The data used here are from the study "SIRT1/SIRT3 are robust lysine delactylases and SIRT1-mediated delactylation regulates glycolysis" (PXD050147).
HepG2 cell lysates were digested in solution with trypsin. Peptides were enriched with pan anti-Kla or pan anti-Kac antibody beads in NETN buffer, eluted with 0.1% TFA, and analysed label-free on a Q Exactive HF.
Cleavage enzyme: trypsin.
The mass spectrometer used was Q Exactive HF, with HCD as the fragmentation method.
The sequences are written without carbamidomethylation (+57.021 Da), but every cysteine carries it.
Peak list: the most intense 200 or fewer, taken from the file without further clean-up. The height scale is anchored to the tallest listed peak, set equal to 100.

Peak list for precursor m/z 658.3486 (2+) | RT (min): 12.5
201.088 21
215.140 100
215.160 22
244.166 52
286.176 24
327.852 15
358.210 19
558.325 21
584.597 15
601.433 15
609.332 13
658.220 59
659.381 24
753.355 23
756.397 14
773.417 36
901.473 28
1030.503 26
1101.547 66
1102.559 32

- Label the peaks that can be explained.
  201.088 (internal AE), 215.140 (b2), 244.166 (y2), 286.176 (b3), 358.210 (y3), 558.325 (y4), 756.397 (y6-NH3), 773.417 (y6), 901.473 (y7), 1030.503 (y8), 1101.547 (y9), 1102.559 (y9 isotope)

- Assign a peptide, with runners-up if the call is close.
  TLAEQNTK(lac)NPK
Probability: 0.90

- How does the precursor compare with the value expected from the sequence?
  Calc. m/z 658.3462, error +3.6 ppm.

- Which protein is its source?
  Zinc finger protein 638 (ZNF638, Q14966), residues 1509 to 1519.